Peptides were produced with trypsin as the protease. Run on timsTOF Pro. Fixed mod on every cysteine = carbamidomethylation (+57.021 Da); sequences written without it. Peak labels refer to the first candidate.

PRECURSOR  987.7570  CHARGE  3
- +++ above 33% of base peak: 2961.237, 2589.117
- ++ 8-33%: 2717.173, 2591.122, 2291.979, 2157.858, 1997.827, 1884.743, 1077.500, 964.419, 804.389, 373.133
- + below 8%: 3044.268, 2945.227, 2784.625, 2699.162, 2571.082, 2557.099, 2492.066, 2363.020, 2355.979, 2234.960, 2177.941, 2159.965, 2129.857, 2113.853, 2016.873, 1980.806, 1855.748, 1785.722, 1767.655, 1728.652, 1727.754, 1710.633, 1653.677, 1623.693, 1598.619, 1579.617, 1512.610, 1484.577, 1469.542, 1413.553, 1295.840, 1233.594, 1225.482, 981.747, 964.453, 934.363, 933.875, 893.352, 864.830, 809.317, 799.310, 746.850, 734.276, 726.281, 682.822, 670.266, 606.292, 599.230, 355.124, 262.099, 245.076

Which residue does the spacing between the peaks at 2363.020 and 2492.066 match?
The gap equals 129.046 and corresponds to glutamate (E), which has a residue mass of 129.043.

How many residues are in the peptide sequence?
Number of residues: 27.

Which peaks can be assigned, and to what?
- b2, 245.076
- b3-H2O, 355.124
- b3, 373.133
- b5, 599.230
- y5, 606.292
- b6, 670.266
- y12^2+, 682.822
- b14-H2O^2+, 726.281
- y13^2+, 746.850
- b15^2+, 799.310
- y7, 804.389
- b16^2+, 864.830
- b18-H2O^2+, 933.875
- b18-NH3^2+, 934.363
- y8, 964.419
- precursor-H2O^3+, 981.747
- y9, 1077.500
- y11, 1233.594
- b15-H2O, 1579.617
- b16-H2O, 1710.633
- b16, 1728.652
- b17-H2O, 1767.655
- b18, 1884.743
- b19-NH3, 1980.806
- b19, 1997.827
- a20, 2129.857
- b20, 2157.858
- y19, 2177.941
- y20, 2234.960
- y21, 2291.979
- y22, 2363.020
- y23, 2492.066
- y24-H2O, 2571.082
- y24, 2589.117
- y25-H2O, 2699.162
- y25, 2717.173
- precursor, 2961.237

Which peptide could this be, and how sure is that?
DEQPEAGGCTHASEQMGVLCPTGCELK [0.99]

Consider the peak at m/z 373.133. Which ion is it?
It is b3 at m/z 373.133: the first 3 residues (DEQ), charge 1+.

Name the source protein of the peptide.
Fibrinogen beta chain (LOC110531328, A0A8C7QGH4, Oncorhynchus mykiss), residues 84 to 110 (shared; other genes: 2).

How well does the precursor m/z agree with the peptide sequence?
Using the theoretical m/z of 987.7542, one obtains an error of +2.8 ppm.